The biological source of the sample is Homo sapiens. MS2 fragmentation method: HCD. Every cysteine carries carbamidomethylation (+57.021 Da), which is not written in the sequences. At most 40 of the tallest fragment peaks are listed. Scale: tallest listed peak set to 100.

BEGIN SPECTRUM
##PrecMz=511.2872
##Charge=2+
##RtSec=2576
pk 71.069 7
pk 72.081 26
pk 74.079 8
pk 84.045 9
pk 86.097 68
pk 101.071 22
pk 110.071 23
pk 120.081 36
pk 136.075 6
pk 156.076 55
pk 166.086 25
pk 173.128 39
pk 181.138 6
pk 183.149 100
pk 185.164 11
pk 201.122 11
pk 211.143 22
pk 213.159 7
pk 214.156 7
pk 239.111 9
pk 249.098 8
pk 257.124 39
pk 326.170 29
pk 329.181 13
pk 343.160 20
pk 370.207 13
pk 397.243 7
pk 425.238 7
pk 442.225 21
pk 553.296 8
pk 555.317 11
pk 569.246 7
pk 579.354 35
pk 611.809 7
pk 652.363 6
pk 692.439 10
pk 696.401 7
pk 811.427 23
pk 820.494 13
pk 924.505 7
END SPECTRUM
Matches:
* PIDVQVITH | near certain, 99%
Formula: C46H76N12O14 | Precursor mass error: -0.5 ppm | Explained intensity: 68% | Bonds covered: 8 of 8 | Organism: Homo sapiens | Residues the ladder does not order: none
Identified fragments: 72.081 immonium V | 84.045 immonium Q-17 | 86.097 immonium L/I | 101.071 immonium Q | 110.071 immonium H | 156.076 y1 | 183.149 a2 | 185.164 int(VI-28) | 211.143 b2 | 213.159 int(VI) | 239.111 y2-18 | 257.124 y2 | 326.170 b3 | 343.160 int(DVQ) | 370.207 y3 | 397.243 a4 | 425.238 b4 | 442.225 int(DVQV) | 553.296 b5 | 652.363 b6 | 696.401 y6 | 811.427 y7 | 924.505 y8